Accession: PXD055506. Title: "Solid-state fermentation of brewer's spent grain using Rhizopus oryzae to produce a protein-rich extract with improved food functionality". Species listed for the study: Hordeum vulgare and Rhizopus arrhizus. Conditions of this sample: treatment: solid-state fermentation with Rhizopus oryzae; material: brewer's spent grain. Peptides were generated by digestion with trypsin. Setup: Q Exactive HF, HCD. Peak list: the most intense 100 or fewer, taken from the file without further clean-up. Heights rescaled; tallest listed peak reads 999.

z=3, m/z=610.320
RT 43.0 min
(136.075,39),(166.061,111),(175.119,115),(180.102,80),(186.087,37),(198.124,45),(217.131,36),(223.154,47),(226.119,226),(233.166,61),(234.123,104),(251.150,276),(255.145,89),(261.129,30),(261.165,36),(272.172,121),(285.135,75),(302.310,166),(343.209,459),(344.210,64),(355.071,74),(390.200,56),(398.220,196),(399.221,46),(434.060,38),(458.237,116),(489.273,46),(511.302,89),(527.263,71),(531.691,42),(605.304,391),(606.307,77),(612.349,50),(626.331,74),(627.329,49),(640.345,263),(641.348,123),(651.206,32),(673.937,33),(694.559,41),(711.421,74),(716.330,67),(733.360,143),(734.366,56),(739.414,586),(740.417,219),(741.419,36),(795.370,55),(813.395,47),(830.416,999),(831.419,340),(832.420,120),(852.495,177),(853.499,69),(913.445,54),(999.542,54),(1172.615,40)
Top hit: IHFLEVIM[Oxidation]PQFDAPR
Confidence: almost certain
Modified residues: oxidation on M8
Monoisotopic mass: 1827.9342 Da
Backbone bonds with an ion: 13 of 14
Observed mass: 1827.938 Da
Stretches of unproven order: I1-H2
Fragment annotation: [(175.119, "y1 +R"), (272.172, "y2 +P"), (343.209, "y3 +A"), (458.237, "y4 +D"), (605.304, "y5 +F"), (733.360, "y6 +Q"), (830.416, "y7 +P"), (251.150, "b2 +IH"), (398.220, "b3 +F"), (511.302, "b4 +L"), (640.345, "b5 +E"), (739.414, "b6 +V"), (852.495, "b7 +I"), (999.542, "b8 +M[Oxidation]"), (255.145, "y2-NH3"), (716.330, "y6-NH3"), (813.395, "y7-NH3"), (223.154, "a2"), (612.349, "a5"), (711.421, "a6"), (198.124, "int PQ-CO"), (226.119, "int PQ"), (261.129, "int IM[Oxidation]"), (285.135, "int HF"), (390.200, "int FLE"), (489.273, "int FLEV"), (527.263, "int HFLE"), (344.210, "y3 isotope"), (399.221, "b3 isotope"), (606.307, "y5 isotope"), (641.348, "b5 isotope"), (734.366, "y6 isotope"), (740.417, "b6 isotope"), (741.419, "b6 2nd isotope"), (831.419, "y7 isotope"), (832.420, "y7 2nd isotope"), (853.499, "b7 isotope")]